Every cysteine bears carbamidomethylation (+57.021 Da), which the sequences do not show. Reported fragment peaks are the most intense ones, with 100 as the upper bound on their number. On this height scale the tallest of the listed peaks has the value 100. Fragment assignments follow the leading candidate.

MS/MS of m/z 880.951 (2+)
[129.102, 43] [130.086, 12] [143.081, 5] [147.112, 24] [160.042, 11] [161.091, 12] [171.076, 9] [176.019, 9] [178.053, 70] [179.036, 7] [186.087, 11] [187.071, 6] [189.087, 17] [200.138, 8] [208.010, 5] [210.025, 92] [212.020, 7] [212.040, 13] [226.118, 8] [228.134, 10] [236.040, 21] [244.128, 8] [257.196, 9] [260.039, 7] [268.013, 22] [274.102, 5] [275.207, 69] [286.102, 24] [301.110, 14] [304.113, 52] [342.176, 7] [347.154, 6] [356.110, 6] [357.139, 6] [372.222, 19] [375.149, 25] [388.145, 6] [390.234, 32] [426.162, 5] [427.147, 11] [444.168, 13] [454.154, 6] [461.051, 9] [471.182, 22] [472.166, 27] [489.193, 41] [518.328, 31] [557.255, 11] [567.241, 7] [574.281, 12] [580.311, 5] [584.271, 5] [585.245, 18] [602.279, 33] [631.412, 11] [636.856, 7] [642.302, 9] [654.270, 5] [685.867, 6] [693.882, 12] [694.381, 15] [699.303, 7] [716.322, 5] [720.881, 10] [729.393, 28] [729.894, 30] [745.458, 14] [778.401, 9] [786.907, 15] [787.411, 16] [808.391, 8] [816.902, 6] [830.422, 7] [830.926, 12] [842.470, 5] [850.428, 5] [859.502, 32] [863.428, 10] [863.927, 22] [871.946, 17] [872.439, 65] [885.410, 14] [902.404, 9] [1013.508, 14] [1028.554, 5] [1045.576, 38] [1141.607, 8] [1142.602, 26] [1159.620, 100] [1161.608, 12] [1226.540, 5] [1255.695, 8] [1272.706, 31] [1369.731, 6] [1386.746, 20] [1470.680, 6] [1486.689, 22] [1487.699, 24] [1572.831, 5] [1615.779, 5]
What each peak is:
ion	m/z
y1 +K	147.112
y2 +K	275.207
y3 +D	390.234
y4 +K	518.328
y5 +L	631.412
y6 +N	745.458
y7 +N	859.502
y8 +W	1045.576
y9 +N	1159.620
y9(2+)	580.311
y10 +I	1272.706
y10(2+)	636.856
y11 +N	1386.746
y11(2+)	693.882
y12(2+) +A	729.393
y13(2+) +D	786.907
y14(2+) +S	830.422
b2 +TS	189.087
b3 +D	304.113
b4 +A	375.149
b5 +N	489.193
b6 +I	602.279
b7 +N	716.322
b8 +W	902.404
b13	1486.689
y1-H2O	129.102
y1-NH3	130.086
y2-H2O	257.196
y3-H2O	372.222
y7-NH3	842.470
y8-NH3	1028.554
y9-H2O	1141.607
y9-NH3	1142.602
y11-NH3	1369.731
y12-NH3(2+)	720.881
y13-NH3(2+)	778.401
b2-H2O	171.076
b3-H2O	286.102
b4-H2O	357.139
b5-H2O	471.182
b5-NH3	472.166
b6-H2O	584.271
b6-NH3	585.245
b11-NH3	1226.540
a2	161.091
a4	347.154
a6	574.281
prec-H2O(2+)	871.946
prec-NH3(2+)	872.439
int. AN	186.087
int. DA	187.071
int. NI-CO	200.138
int. NI	228.134
int. KD	244.128
int. SDA	274.102
int. NIN	342.176
int. SDAN	388.145
y11(2+) M+1	694.381
y12(2+) M+1	729.894
y13(2+) M+1	787.411
y14(2+) M+1	830.926
b13 M+1	1487.699
ID: TSDANINWNNLKDKK
Match probability: 99%
Modified residues: none
Monoisotopic mass: 1759.8853 Da
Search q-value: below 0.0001
Taxon: Bos taurus

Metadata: Species listed for the study: Homo sapiens and Mus musculus. Proteins were cut into peptides with trypsin. Acquisition was done on Q Exactive.